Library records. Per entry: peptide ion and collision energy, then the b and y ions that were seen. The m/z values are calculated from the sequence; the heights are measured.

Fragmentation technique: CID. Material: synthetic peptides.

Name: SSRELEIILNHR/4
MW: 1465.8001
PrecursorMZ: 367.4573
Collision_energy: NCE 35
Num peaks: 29
142.745 1 y3^3+
156.593 1 y2^2+
175.071 8 b2
213.614 2 y3^2+
218.134 1 y5^3+
230.611 3 b4^2+
255.829 14 y6^3+
270.156 19 y4^2+
287.153 23 b5^2+
298.843 3 y7^3+
312.178 5 y2
326.698 57 y5^2+
331.172 4 b3
336.538 8 y8^3+
351.674 38 b6^2+
383.240 100 y6^2+
408.217 7 b7^2+
426.221 25 y3
431.570 39 b11^3+
447.761 63 y7^2+
460.215 36 b4
464.759 50 b8^2+
504.303 5 y8^2+
521.301 2 b9^2+
539.305 21 y4
573.299 8 b5
652.389 4 y5
702.342 9 b6
815.426 2 b7

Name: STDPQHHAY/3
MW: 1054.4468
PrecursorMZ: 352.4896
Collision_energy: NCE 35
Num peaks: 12
182.081 5 y1
189.087 13 b2
253.118 2 y2
304.114 10 b3
333.646 3 b6^2+
376.677 80 y6^2+
401.167 3 b4
402.175 3 b7^2+
434.191 100 y7^2+
437.694 5 b8^2+
484.715 30 y8^2+
527.236 2 y4

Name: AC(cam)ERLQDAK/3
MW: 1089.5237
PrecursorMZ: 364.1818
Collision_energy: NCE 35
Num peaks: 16
147.113 6 y1
218.150 64 y2
231.121 3 y4^2+
232.075 22 b2
259.113 1 b4^2+
287.663 2 y5^2+
315.655 3 b5^2+
333.177 9 y3
379.684 8 b6^2+
430.235 100 y7^2+
437.198 99 b7^2+
461.235 7 y4
472.716 6 b8^2+
510.251 36 y8^2+
517.219 5 b4
630.303 5 b5